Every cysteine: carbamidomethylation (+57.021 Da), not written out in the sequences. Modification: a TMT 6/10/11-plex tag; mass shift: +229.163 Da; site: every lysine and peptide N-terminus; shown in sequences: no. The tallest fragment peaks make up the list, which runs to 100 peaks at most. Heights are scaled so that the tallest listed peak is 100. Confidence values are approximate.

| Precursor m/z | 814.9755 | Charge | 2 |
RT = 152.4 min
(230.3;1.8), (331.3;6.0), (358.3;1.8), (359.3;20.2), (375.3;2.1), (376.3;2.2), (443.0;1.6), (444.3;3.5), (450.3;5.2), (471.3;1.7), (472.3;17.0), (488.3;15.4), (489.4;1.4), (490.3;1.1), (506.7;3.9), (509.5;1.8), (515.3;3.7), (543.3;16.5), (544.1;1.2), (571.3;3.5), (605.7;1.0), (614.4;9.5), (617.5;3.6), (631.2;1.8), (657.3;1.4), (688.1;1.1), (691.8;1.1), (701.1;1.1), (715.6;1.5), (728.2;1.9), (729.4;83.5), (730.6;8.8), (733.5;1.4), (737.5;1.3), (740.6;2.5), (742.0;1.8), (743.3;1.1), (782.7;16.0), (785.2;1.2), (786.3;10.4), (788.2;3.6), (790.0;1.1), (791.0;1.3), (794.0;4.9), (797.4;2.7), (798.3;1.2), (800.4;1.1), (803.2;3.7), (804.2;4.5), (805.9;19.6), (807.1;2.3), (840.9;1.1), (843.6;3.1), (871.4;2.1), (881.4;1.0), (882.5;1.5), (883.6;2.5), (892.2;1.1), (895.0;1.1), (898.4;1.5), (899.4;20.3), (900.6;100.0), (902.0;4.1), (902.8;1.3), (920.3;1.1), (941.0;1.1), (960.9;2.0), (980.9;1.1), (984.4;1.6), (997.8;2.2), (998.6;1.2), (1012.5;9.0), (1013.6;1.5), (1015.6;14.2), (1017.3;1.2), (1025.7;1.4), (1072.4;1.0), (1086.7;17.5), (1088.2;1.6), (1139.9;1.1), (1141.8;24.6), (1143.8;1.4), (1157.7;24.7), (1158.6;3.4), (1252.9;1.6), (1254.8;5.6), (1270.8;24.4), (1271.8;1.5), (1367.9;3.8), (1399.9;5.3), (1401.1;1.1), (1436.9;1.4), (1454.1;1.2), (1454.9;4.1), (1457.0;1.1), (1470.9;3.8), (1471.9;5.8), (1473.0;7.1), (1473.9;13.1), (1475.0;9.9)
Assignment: ELAADGLIELLSR
Estimated confidence: very strong, 99%
Other contenders: none
Precursor mass error: +1.0 ppm
Matched intensity: 73%
Bonds covered: 12 of 12
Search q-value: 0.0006
Taxon: Paratrimastix pyriformis
Stretches of unproven order: none
Assigned peaks: 375.3 [y(3) +LSR]; 488.3 [y(4) +L]; 617.5 [y(5) +E]; 843.6 [y(7) +LI]; 900.6 [y(8) +G]; 1015.6 [y(9) +D]; 1086.7 [y(10) +A]; 1157.7 [y(11) +A]; 1270.8 [y(12) +L]; 359.3 [b(1) +E]; 472.3 [b(2) +L]; 543.3 [b(3) +A]; 614.4 [b(4) +A]; 729.4 [b(5) +D]; 786.3 [b(6) +G]; 899.4 [b(7) +L]; 1012.5 [b(8) +I]; 1141.8 [b(9) +E]; 1254.8 [b(10) +L]; 1367.9 [b(11) +L]; 1454.9 [b(12) +S]; 883.6 [y(8)-NH3]; 997.8 [y(9)-H2O]; 331.3 [a(1)]; 444.3 [a(2)]; 515.3 [a(3)]; 805.9 [precursor-H2O²⁺]; 489.4 [y(4) 13C]; 544.1 [b(3) 13C]; 1013.6 [b(8) 13C]; 1158.6 [y(11) 13C]; 1271.8 [y(12) 13C]

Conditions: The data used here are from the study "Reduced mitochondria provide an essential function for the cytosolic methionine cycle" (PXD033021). Origin (species): Paratrimastix pyriformis. Conditions of this sample: material: cells; tmt channels: differential centrifugation subcellular fractions (LOPIT). Enzyme used for proteolysis: trypsin. Note that the data were acquired on Orbitrap Fusion with CID fragmentation. Fragment m/z values are accurate only to about 0.5.